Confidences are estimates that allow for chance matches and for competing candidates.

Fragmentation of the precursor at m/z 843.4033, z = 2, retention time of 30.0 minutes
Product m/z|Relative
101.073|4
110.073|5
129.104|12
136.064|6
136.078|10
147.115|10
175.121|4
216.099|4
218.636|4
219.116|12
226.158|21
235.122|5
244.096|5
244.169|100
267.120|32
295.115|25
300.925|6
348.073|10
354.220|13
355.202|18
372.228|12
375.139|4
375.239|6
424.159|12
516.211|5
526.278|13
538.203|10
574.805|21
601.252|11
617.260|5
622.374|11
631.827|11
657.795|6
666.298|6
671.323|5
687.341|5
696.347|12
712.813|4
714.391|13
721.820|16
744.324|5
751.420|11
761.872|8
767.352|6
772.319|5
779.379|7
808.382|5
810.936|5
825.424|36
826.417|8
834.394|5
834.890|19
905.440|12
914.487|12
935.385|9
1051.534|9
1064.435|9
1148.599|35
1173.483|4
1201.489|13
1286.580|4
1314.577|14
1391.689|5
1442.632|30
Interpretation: YMENPHYEHIQPK
Match confidence: near certain
Other possibilities: none close
PTMs: none | Molecular formula: C76H108N20O22S | Theoretical neutral mass: 1684.7668 Da | Backbone bonds with an ion: 12 of 12 | Stretches of unproven order: none
Fragment ions:
* 244.17 = y2
* 1148.60 = y9
* 267.12 = a2
* 1442.63 = b11
* 295.12 = b2
* 574.81 = y9^2
* 226.16 = y2-18
* 834.89 = precursor-17^2
* 355.20 = y3-17
* 721.82 = b11^2
* 1314.58 = b10
* 526.28 = y8^2
* 1201.49 = b9
* 354.22 = y3-18
* 129.10 = y1-18
* 696.35 = y11^2
* 914.49 = y7
* 424.16 = b3
* 372.23 = y3
* 622.37 = y5
* 631.83 = y10^2
* 601.25 = b9^2
* 751.42 = y6
* 147.12 = y1
* 136.08 = immonium Y
* 538.20 = b4
* 1051.53 = y8
* 1064.44 = b8
* 935.39 = b7
* 761.87 = y12^2
* 657.80 = b10^2
* 744.32 = a6
* 687.34 = y11-18^2
* 1391.69 = y11
* 110.07 = immonium H
* 772.32 = b6
* 244.10 = int(EN)
* 834.39 = precursor-18^2
* 235.12 = int(PH)
* 216.10 = int(EN-28)
* 1286.58 = a10
* 101.07 = immonium Q
* 375.14 = int(MEN)
* 712.81 = b11-18^2

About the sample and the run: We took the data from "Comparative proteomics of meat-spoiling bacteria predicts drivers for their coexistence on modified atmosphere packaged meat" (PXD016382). Peptides were produced with trypsin as the protease. Spectra from Q Exactive HF-X, fragmentation method HCD.